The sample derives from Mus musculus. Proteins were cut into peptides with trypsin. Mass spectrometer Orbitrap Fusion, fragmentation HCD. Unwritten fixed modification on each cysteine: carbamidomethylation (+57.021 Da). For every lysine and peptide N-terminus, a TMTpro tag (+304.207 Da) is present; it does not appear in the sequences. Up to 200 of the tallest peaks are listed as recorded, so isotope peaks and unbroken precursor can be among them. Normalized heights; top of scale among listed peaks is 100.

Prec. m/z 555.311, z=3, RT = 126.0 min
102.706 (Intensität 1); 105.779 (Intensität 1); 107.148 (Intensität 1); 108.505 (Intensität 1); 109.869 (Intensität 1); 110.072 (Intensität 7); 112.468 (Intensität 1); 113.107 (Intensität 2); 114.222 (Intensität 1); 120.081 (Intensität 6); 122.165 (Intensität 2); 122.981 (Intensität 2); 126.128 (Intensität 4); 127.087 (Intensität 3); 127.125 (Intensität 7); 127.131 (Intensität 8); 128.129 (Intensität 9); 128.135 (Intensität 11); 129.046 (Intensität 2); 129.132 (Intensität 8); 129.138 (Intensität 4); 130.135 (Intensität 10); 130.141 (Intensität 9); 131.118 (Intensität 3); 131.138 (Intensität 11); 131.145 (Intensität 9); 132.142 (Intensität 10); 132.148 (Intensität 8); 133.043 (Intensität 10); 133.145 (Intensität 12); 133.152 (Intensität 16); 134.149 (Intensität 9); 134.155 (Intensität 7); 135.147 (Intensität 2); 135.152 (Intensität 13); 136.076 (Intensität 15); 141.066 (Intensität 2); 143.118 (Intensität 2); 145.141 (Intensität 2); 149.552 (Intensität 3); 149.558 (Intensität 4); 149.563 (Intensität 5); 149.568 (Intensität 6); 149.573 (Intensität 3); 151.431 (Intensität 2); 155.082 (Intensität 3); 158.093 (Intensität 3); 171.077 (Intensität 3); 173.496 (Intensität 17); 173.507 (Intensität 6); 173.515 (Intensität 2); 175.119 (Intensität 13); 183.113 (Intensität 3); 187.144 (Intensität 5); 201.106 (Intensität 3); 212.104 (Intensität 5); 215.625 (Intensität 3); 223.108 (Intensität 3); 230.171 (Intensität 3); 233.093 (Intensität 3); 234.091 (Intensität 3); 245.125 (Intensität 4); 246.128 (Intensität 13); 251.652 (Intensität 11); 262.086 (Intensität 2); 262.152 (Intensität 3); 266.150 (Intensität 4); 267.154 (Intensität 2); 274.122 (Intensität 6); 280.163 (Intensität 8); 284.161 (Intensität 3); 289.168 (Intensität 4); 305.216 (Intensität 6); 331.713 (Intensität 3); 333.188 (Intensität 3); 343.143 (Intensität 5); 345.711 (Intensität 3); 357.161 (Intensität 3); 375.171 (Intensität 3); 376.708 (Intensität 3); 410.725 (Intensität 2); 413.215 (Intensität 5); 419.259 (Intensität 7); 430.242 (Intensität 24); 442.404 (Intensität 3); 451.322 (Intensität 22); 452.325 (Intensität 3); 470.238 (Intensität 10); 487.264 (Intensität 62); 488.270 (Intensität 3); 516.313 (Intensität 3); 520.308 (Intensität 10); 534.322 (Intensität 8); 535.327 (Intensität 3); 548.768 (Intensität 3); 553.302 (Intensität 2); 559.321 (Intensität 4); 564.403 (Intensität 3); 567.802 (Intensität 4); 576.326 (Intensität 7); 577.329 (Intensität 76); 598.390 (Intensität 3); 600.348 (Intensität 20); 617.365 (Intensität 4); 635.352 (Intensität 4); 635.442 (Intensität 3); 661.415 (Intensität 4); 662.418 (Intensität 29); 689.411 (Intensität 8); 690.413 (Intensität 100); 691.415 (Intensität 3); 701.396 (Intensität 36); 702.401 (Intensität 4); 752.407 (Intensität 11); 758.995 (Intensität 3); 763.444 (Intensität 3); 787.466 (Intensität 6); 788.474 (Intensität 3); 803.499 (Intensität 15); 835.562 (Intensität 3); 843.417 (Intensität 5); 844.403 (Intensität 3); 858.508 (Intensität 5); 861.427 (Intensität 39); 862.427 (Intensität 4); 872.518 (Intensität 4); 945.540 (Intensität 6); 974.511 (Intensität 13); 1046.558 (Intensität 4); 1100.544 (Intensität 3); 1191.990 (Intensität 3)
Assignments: 175.12 = y1+, 262.15 = y2+, 333.19 = y3+, 430.24 = y4+, 215.63 = y4++, 487.26 = y5+, 600.35 = y6+, 701.40 = y7+, 861.43 = y8+, 974.51 = y9+, 419.26 = b1+, 520.31 = b2+, 577.33 = b3+, 690.41 = b4+, 803.50 = b5+, 158.09 = y1-NH3+, 245.13 = y2-NH3+, 413.22 = y4-NH3+, 470.24 = y5-NH3+, 843.42 = y8-H2O+, 844.40 = y8-NH3+, 559.32 = b3-H2O+, 1046.56 = b7-H2O+, 662.42 = a4+, 127.09 = int. GP-CO, 155.08 = int. GP, 234.09 = int. CT-CO, 246.13 = int. IC-CO, 262.09 = int. CT, 274.12 = int. IC, 357.16 = int. ICT-H2O, 375.17 = int. ICT, 133.04 = imm(C(cam)), 305.22 = whole tag, 126.13 = tag reporter, 127.13 = tag reporter, 127.13 = tag reporter, 128.13 = tag reporter, 128.14 = tag reporter, 129.13 = tag reporter, 129.14 = tag reporter, 130.14 = tag reporter, 130.14 = tag reporter, 131.14 = tag reporter, 131.15 = tag reporter, 132.14 = tag reporter, 132.15 = tag reporter, 133.15 = tag reporter, 133.15 = tag reporter, 134.15 = tag reporter, 134.16 = tag reporter, 135.15 = tag reporter, 135.15 = tag reporter, 488.27 = y5+ iso1, 691.42 = b4+ iso1, 702.40 = y7+ iso1, 862.43 = y8+ iso1
Match: NTGIICTIGPASR (near certain)
Modified residues: only the fixed ones; Elemental formula: C64[13C]7H123N19[15N]2O22S; Calculated mass: 1662.9048 Da; Backbone bonds with an ion: 12 of 12; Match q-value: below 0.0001; From protein: Pyruvate kinase PKM (Pkm, P52480); Position in protein: 44-56